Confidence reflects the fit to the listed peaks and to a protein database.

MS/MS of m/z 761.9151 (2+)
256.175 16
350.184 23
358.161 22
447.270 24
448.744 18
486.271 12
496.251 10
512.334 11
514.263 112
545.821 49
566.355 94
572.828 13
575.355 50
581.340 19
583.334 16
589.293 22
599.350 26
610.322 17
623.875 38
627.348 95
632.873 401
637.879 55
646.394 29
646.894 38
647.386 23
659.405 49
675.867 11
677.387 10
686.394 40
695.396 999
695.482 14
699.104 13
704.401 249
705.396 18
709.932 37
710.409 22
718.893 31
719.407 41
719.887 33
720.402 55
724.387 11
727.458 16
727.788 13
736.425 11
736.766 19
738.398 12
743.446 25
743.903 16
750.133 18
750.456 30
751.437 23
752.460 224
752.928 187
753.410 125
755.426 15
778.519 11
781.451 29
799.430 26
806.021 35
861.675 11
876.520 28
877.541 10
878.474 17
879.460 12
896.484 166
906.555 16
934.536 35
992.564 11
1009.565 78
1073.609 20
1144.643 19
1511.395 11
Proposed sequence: (ac)-SEVRLPPLRALDD (confident, 99%)
Modified residues: acetylation on the N-terminus | Bond coverage: 10 of 12 | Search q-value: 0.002 | Precursor neutral mass: 1521.816 Da | Residues whose order the peaks leave open: S1-E2, P7-L8
Fragment matches:
| m/z | ion |
|---|---|
| 256.18 | internal VR |
| 358.16 | b3 |
| 448.74 | y8²⁺ |
| 496.25 | b4-H2O |
| 514.26 | b4 |
| 545.82 | b9²⁺ |
| 572.83 | b10-NH3²⁺ |
| 581.34 | b10²⁺ |
| 583.33 | y10²⁺ |
| 589.29 | y5 |
| 599.35 | a5 |
| 610.32 | b5-NH3 |
| 627.35 | b5 |
| 632.87 | y11²⁺ |
| 637.88 | b11²⁺ |
| 686.39 | b12-H2O²⁺ |
| 695.40 | b12²⁺ |
| 753.41 | parent-NH3²⁺ |
| 799.43 | y7 |
| 878.47 | y8-H2O |
| 879.46 | y8-NH3 |
| 896.48 | y8 |
| 934.54 | b8 |
| 1009.57 | y9 |
| 1073.61 | b9-NH3 |
| 1144.64 | b10-NH3 |

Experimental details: Species of origin: Homo sapiens. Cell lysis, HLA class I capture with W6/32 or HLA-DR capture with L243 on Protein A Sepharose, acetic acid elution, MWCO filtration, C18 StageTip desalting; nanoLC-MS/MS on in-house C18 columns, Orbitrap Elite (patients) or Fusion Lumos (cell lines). Recorded for this sample: material: peripheral blood mononuclear cells; clinical group: acute myeloid leukemia; extract: HLA-bound peptides (immunoprecipitation). Enzyme field: none; sample not digested. MS2 fragmentation method: CID.